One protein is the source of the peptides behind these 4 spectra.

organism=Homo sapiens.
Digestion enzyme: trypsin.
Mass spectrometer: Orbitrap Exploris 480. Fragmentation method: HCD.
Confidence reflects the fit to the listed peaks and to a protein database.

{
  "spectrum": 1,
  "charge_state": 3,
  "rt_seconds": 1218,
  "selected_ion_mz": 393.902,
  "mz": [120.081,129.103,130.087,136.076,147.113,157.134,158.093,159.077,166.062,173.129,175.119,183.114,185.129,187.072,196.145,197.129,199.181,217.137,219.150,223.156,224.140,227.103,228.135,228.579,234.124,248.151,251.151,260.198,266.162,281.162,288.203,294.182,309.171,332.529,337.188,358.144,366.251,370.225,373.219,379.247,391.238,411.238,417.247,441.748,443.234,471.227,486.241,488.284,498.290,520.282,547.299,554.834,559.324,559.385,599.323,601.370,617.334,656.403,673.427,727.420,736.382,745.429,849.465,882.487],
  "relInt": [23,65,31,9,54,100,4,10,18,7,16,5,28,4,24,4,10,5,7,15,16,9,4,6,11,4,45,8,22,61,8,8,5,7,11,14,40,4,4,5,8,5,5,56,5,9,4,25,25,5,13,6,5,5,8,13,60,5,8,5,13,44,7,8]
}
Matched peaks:
y1 147.11
y2 260.20
y3 391.24
y4 520.28
y5 617.33
y5^2 309.17
y6 745.43
y6^2 373.22
y7 882.49
y7^2 441.75
y8^2 498.29
y8^3 332.53
y9^2 554.83
y9^3 370.23
b2 185.13
y1-18 129.10
y1-17 130.09
y5-18 599.32
y6-18 727.42
a2 157.13
int LH-28 223.16
int PE 227.10
int LH 251.15
int HK 266.16
int PEM 358.14
int LHK 379.25
int PEMI 471.23
int KPEM 486.24
Top candidate: ALLHKPEMIK
Confidence: 99%

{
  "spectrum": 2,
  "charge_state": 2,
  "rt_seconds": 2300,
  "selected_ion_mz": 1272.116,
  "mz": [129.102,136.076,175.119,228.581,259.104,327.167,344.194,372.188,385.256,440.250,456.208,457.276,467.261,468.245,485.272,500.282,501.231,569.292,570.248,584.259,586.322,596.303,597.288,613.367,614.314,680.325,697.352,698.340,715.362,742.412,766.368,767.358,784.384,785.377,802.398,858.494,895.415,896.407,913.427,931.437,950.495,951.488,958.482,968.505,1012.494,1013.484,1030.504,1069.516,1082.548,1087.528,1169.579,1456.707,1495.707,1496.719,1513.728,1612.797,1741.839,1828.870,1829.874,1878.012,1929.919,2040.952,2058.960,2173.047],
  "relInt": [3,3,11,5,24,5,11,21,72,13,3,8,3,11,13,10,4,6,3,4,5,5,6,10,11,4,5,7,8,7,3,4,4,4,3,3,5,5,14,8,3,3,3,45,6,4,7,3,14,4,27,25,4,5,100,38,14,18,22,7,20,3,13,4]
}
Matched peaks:
y1 175.12
y3 385.26
y4 500.28
y5 613.37
y6 742.41
y8 968.51
y9 1082.55
y10 1169.58
y12 1456.71
y13 1513.73
y14 1612.80
y15 1741.84
y16 1828.87
y17 1929.92
y18 2058.96
b3 259.10
b4 372.19
b5 485.27
b6 614.31
b7 715.36
b8 802.40
b9 931.44
b10 1030.50
b11 1087.53
y8-18 950.50
y13-18 1495.71
y18-18 2040.95
b5-18 467.26
b5-17 468.25
b6-18 596.30
b6-17 597.29
b7-18 697.35
b7-17 698.34
b8-18 784.38
b9-18 913.43
b10-18 1012.49
b10-17 1013.48
b11-18 1069.52
a4 344.19
a5 457.28
a6 586.32
int PEELD 584.26
y13-18+i 1496.72
y16+i 1829.87
Top candidate: SGNLLETSEVGWTSNPEELDPIR
Confidence: 99%

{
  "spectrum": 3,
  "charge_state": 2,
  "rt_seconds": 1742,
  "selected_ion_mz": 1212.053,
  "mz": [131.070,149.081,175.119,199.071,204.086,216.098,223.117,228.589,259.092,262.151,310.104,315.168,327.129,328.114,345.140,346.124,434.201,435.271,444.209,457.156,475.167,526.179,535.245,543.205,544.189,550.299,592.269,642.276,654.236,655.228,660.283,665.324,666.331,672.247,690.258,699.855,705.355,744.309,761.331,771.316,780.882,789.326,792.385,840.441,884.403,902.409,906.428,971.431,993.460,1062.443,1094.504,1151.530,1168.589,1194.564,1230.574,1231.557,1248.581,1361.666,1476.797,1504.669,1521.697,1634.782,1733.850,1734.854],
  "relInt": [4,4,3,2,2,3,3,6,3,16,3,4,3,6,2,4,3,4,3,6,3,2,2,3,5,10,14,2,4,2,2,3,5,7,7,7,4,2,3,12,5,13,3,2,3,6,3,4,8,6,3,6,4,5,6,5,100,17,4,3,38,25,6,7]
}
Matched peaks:
y1 175.12
y2 262.15
y4 434.20
y5 535.25
y6 592.27
y7 705.36
y8 792.39
y9 906.43
y10 993.46
y11 1094.50
y12 1151.53
y13 1248.58
y14 1361.67
y15 1521.70
y16 1634.78
y17 1733.85
b3 346.12
b4 475.17
b6 690.26
b7 789.33
b8 902.41
b9 1062.44
y13-18 1230.57
y13-17 1231.56
y15-17 1504.67
b2-18 199.07
b3-18 328.11
b4-18 457.16
b5-18 544.19
b6-18 672.25
b7-18 771.32
b8-18 884.40
a7 761.33
int SQ 216.10
int EE 259.09
int SQV 315.17
int ESQ-18 327.13
int ESQ 345.14
int ESQV 444.21
y17+i 1734.85
Top candidate: ESEESQVIC(+57.02)LPGTSNSIGTGDSR
Confidence: 99%

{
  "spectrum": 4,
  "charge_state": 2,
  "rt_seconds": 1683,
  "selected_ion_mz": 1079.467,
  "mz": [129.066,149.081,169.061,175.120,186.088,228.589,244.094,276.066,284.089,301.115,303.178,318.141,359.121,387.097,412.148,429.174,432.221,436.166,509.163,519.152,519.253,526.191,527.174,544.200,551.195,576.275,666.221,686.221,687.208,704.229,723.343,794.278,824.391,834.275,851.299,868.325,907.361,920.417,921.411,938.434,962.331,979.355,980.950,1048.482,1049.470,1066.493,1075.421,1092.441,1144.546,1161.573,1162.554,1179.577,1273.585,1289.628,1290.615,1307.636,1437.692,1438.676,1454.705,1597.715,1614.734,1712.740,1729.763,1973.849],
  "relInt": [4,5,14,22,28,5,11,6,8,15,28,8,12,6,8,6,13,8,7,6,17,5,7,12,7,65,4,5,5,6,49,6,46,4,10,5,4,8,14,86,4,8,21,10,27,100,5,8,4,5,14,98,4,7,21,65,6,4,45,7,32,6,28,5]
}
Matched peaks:
y1 175.12
y2 303.18
y3 432.22
y4 519.25
y5 576.28
y6 723.34
y7 824.39
y8 938.43
y9 1066.49
y10 1179.58
y11 1307.64
y12 1454.71
y13 1614.73
y14 1729.76
b2 186.09
b3 301.12
b4 429.17
b5 544.20
b6 704.23
b7 851.30
b8 979.36
b9 1092.44
y8-18 920.42
y8-17 921.41
y9-18 1048.48
y9-17 1049.47
y10-18 1161.57
y10-17 1162.55
y11-18 1289.63
y11-17 1290.62
y13-17 1597.72
y14-17 1712.74
b2-17 169.06
b3-17 284.09
b4-17 412.15
b5-18 526.19
b5-17 527.17
b6-18 686.22
b6-17 687.21
b7-17 834.28
b8-17 962.33
b9-17 1075.42
int QD 244.09
int DC(+57.02) 276.07
int DQD 359.12
int C(+57.02)FQ 436.17
int DQDC(+57.02) 519.15
int QDC(+57.02)F 551.20
Top candidate: GQDQDC(+57.02)FQLQNTFGSEQR
Confidence: 99%

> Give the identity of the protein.
Centrosomal protein of 192 kDa (CEP192, Q8TEP8).